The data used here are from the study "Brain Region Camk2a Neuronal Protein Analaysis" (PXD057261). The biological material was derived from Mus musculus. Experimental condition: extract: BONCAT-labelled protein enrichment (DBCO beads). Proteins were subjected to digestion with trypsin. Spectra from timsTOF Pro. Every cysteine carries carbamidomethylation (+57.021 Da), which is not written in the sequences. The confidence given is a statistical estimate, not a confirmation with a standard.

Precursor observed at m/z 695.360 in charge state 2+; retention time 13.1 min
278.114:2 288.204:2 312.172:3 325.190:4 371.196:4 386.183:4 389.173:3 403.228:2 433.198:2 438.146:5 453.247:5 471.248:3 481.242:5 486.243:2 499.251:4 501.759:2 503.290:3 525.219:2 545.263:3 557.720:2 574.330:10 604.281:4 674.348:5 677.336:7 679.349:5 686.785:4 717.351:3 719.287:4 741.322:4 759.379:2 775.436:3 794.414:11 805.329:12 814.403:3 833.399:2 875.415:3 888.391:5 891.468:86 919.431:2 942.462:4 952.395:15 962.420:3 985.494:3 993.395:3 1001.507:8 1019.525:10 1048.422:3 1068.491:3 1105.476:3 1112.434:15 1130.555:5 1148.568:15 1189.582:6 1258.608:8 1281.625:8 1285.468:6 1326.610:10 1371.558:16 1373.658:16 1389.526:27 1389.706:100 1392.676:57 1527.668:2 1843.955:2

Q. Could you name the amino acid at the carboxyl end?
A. Arginine [R].

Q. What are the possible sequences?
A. IQT(fo)QPGYANTLR 0.90

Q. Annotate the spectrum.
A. 288.204 y2; 371.196 b3; 481.242 b4-H2O; 499.251 b4; 503.290 y4; 574.330 y5; 794.414 y7; 891.468 y8; 1001.507 y9-H2O; 1019.525 y9; 1130.555 y10-H2O; 1148.568 y10; 1258.608 y11-H2O; 1389.706 precursor

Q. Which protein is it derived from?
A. Solute carrier family 25 member 3 (Slc25a3, Q8VEM8), residues 185 to 196.

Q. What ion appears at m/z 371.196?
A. Identity of m/z 371.196: b3 - the first 3 residues (IQT), charge 1+.